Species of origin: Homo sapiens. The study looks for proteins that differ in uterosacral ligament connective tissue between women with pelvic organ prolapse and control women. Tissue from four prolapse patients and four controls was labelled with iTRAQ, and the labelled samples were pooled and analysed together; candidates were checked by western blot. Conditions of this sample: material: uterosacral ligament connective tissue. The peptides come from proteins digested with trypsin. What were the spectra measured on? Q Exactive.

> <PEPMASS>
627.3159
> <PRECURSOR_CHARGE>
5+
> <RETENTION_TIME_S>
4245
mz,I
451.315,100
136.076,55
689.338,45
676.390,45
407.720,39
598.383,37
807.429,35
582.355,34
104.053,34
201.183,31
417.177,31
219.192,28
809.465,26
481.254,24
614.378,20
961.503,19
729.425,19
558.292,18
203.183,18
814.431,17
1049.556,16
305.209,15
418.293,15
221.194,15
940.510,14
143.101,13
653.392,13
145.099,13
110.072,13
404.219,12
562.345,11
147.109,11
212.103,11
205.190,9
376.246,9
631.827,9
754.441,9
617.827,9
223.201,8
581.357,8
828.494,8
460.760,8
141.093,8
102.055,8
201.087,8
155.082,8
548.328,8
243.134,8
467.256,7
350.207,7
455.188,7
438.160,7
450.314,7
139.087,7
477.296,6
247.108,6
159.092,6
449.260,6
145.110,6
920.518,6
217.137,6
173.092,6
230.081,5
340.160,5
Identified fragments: {"451.315": "y(1) +K(+304.21)", "582.355": "y(2) +M", "653.392": "y(3) +A", "754.441": "y(4) +T", "449.260": "b(2) +(+304.21)-GS", "562.345": "b(3) +I", "350.207": "b(4)++ +H", "814.431": "b(5) +D", "407.720": "b(5)++", "961.503": "b(6) +F", "481.254": "b(6)++", "558.292": "b(8)++ +PG", "631.827": "b(9)++ +F", "689.338": "b(10)++ +D", "155.082": "internal PG", "173.092": "internal TA", "201.087": "internal AE", "212.103": "internal PN", "340.160": "internal PNQ", "417.177": "internal DFPG", "455.188": "internal DPNQ", "102.055": "immonium E", "104.053": "immonium M", "110.072": "immonium H", "136.076": "immonium Y", "305.209": "tag ion"}
Possible peptides: {"(+304.21)-GSIHDFPGFDPNQDAEALYTAMK(+304.21)": "99%"}
Mods: an iTRAQ 8-plex tag on the N-terminus and an iTRAQ 8-plex tag on K23 | Chemical formula: C126[13C]14H210N34[15N]2O43S | Calculated monoisotopic mass: 3131.5484 Da | Mass error: -1.7 ppm | Backbone bonds with an ion: 12 of 22 | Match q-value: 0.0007 | Taxon: Homo sapiens | Order not shown by the fragments: G1-S2, P7-G8, P11-Y19